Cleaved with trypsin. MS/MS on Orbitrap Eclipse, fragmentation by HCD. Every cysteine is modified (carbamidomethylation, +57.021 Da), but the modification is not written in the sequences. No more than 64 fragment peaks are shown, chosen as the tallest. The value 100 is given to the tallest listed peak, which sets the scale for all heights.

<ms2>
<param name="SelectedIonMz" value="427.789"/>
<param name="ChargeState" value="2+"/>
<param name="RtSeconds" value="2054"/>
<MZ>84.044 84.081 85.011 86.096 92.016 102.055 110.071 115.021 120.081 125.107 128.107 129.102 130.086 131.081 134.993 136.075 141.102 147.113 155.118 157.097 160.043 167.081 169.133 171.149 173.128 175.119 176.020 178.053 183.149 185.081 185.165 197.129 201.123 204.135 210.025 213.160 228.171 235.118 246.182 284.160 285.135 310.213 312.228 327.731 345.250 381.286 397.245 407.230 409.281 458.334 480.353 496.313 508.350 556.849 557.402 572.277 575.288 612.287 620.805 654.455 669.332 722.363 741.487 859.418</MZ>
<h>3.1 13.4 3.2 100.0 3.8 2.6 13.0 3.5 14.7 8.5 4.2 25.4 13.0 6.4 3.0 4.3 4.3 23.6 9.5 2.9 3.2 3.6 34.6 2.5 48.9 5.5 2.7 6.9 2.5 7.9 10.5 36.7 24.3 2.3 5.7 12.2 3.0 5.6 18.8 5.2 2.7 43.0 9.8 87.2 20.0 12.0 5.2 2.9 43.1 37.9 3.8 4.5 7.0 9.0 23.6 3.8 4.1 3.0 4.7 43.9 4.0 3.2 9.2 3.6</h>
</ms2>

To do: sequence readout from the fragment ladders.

The neutral mass is 853.563 Da for the 2+ precursor at m/z 427.789.

Series: y; read from: C-terminus; start: water plus a proton (19.018):
y1 147.113: +128.095 = K
y2 246.182: +99.069 = V
y3 345.250: +99.068 = V
y4 458.334: +113.084 = L/I
y5 557.402: +99.068 = V
y6 654.455: +97.053 = P
y7 741.487: +87.032 = S
Delta mass, final y ion to intact peptide (MH+): 113.08 = L/I

Here is the b series, read from the N-terminus and starting from a proton (1.007):
b2 201.123: +200.116 = a gap (could be L/I + S, or T + V, in either order)
b4 397.245: +196.122 = a gap (could be P + V, in either order)

This spectrum was matched to LSPVIVVK, which has a computed mass of 853.564 Da. These steps cannot tell L from I.

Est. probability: 99%
What each peak is:
84.08 immonium K-NH3
86.10 immonium L/I
129.10 y1-H2O
130.09 y1-NH3
147.11 y1
169.13 int. PV-CO
173.13 a2
185.17 int. VI-CO
197.13 int. PV
201.12 b2
213.16 int. VI
228.17 y2-H2O
246.18 y2
284.16 int. SPV
310.21 int. PVI
312.23 int. VIV
327.73 y6++
345.25 y3
397.25 b4
409.28 int. PVIV
458.33 y4
508.35 int. PVIVV
557.40 y5
654.46 y6
741.49 y7